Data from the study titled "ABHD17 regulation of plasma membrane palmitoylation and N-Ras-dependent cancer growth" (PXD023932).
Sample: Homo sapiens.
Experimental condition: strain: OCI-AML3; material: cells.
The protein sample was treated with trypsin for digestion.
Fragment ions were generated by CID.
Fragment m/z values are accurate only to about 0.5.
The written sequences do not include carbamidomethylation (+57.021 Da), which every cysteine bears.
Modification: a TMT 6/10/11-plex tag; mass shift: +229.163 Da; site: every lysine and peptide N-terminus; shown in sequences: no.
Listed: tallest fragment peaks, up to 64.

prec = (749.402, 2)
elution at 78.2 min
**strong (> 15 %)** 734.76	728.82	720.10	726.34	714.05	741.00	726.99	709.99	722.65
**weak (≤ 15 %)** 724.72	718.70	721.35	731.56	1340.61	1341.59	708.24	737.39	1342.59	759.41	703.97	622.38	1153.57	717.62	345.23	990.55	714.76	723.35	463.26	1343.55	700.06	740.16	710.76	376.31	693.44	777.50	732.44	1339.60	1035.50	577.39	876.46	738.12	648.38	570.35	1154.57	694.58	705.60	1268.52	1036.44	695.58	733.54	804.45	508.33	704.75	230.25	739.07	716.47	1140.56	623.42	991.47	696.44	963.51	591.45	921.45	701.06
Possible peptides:
#1 DYNVT[Formyl]ANSK (0.40)
Neutral mass: 1496.789 Da
Annotated peaks:
y1 +K: 376.31
y2 +S: 463.26
y3 +N: 577.39
y4 +A: 648.38
y5 +T[Formyl]: 777.50
y6 +V: 876.46
y7 +N: 990.55
y8 +Y: 1153.57
b1 +D: 345.23
b2 +Y: 508.33
b3 +N: 622.38
b4 +V: 721.35
b6 +T[Formyl]A: 921.45
b7 +N: 1035.50
y5-H2O: 759.41
a4: 693.44
b3 isotope: 623.42
y7 isotope: 991.47
b7 isotope: 1036.44
y8 isotope: 1154.57